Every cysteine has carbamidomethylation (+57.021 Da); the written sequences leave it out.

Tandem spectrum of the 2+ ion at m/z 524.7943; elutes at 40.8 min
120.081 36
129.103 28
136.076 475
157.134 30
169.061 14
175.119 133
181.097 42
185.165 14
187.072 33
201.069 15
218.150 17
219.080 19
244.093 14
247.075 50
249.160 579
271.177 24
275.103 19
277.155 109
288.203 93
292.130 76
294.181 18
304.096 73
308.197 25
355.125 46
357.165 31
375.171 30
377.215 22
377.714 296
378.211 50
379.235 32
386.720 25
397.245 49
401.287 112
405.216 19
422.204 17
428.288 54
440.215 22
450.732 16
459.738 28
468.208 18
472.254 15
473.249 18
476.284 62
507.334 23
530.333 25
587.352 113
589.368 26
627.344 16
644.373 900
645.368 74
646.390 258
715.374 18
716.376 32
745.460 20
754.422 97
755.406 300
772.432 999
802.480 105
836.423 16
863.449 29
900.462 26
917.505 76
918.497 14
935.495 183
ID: LYQGGEILR [99%]
Mods: none
Theoretical neutral mass: 1047.5713 Da
Share of listed intensity explained: 76%
Bond coverage: 8 of 8
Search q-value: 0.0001
Fragment annotation:
- 136.076: Y immonium
- 169.061: int GE-H2O
- 175.119: y1
- 187.072: int GE
- 244.093: int GGE
- 249.160: a2
- 271.177: y2-NH3
- 277.155: b2
- 288.203: y2
- 292.130: int YQ
- 294.181: y5++
- 377.215: a3
- 377.714: y7-H2O++
- 378.211: y7-NH3++
- 386.720: y7++
- 401.287: y3
- 405.216: b3
- 459.738: y8-NH3++
- 530.333: y4
- 587.352: y5
- 627.344: y6-NH3
- 644.373: y6
- 754.422: y7-H2O
- 755.406: y7-NH3
- 772.432: y7
- 935.495: y8

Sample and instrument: In terms of species, the sample is from Moorella thermoacetica ATCC 39073. The enzyme used for digestion was trypsin. Instrument used: Orbitrap Fusion Lumos. Fragmentation used: HCD.